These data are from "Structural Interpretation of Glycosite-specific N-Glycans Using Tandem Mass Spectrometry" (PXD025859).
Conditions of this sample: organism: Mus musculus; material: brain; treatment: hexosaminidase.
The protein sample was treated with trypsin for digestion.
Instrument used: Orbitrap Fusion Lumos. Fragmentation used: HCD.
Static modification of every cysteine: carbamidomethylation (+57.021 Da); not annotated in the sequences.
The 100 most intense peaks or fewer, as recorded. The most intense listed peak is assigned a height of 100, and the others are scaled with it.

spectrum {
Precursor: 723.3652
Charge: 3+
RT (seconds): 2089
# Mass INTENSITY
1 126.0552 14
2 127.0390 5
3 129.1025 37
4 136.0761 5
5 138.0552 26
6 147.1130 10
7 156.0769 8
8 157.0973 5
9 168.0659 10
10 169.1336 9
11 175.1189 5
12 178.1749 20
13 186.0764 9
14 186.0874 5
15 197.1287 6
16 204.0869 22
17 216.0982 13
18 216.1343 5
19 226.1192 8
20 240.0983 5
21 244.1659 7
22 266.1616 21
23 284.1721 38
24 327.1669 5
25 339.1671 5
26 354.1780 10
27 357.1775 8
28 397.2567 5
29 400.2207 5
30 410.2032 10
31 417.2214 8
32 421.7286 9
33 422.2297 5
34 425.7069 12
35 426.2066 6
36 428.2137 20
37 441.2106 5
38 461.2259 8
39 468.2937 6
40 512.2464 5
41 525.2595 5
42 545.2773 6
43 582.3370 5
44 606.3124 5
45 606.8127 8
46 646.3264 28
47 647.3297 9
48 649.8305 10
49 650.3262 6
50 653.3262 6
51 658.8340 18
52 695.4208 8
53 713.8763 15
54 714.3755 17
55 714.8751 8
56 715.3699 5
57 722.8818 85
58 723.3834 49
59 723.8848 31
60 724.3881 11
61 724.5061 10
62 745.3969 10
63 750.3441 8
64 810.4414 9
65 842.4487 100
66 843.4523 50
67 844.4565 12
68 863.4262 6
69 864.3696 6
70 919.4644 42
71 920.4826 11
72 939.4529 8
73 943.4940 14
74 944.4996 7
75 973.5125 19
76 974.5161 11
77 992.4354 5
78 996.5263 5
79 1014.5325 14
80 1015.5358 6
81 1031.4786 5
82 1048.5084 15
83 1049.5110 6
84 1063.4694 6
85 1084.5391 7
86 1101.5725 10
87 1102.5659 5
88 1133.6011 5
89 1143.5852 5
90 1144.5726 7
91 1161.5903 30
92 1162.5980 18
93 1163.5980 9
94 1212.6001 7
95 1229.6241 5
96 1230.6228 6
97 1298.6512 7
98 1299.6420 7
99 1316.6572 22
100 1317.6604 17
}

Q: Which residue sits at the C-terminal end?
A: Residue: arginine (R).

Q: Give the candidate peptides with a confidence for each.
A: SPTAAPQQSASQATPVTQGQGR - high

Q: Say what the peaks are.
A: 157.0973 (a2) | 175.1189 (y1) | 339.1671 (b4-H2O) | 354.1780 (int PQQ) | 357.1775 (b4) | 400.2207 (a5) | 410.2032 (b5-H2O) | 417.2214 (y4) | 421.7286 (y8²⁺) | 422.2297 (y8²⁺+i) | 428.2137 (b5) | 441.2106 (int PQQS) | 512.2464 (int PQQSA) | 545.2773 (y5) | 606.3124 (y12-H2O²⁺) | 606.8127 (y12-H2O²⁺+i) | 646.3264 (y6) | 647.3297 (y6+i) | 653.3262 (b7) | 745.3969 (y7) | 842.4487 (y8) | 843.4523 (y8+i) | 844.4565 (y8+2i) | 939.4529 (b10) | 943.4940 (y9) | 944.4996 (y9+i) | 996.5263 (y10-H2O) | 1014.5325 (y10) | 1015.5358 (y10+i) | 1084.5391 (parent²⁺) | 1212.6001 (y12-NH3) | 1229.6241 (y12) | 1230.6228 (y12+i)

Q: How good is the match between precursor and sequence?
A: Theory gives m/z 723.3612; the error is then +5.5 ppm.